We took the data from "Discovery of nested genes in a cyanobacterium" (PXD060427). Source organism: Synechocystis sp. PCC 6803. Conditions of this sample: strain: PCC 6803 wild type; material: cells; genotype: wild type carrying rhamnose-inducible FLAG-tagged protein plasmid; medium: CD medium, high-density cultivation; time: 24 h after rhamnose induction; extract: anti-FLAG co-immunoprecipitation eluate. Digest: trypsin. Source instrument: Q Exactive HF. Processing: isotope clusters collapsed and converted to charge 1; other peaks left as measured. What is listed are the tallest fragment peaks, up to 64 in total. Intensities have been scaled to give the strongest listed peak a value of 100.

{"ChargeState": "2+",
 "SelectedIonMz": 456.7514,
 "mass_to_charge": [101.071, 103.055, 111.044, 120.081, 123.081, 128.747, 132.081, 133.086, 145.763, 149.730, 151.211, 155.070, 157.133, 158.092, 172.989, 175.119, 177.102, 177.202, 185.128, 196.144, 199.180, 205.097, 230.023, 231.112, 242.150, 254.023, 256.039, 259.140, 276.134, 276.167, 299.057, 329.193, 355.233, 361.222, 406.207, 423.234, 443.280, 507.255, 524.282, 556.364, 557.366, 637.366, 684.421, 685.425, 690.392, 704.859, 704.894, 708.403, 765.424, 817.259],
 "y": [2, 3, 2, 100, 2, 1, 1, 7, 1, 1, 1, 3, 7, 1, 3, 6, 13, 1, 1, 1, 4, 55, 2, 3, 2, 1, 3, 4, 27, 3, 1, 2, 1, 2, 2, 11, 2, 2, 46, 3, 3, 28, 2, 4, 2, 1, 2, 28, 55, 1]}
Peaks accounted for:
m/z 175.119: y(1)
m/z 276.167: y(2)
m/z 423.234: y(3)
m/z 524.282: y(4)
m/z 637.366: y(5)
m/z 708.403: y(6)
m/z 765.424: y(7)
m/z 205.097: b(2)
m/z 276.134: b(3)
m/z 158.092: y(1)-NH3
m/z 259.140: y(2)-NH3
m/z 406.207: y(3)-NH3
m/z 507.255: y(4)-NH3
m/z 690.392: y(6)-H2O
m/z 177.102: a(2)
m/z 157.133: AL-CO internal
m/z 185.128: AL internal
m/z 242.150: GAL internal
m/z 120.081: immonium F
Matches:
* FGALTFTR (prob. 0.99)
PTMs: none | Elemental formula: C43H65N11O11 | Explained intensity: 85% | Cleavages seen: 7 of 7 | Source protein: Elongation factor G 1 (fusA, P28371) | Protein positions: 320-327 | Taxon: Synechocystis sp. | Residues the ladder does not order: none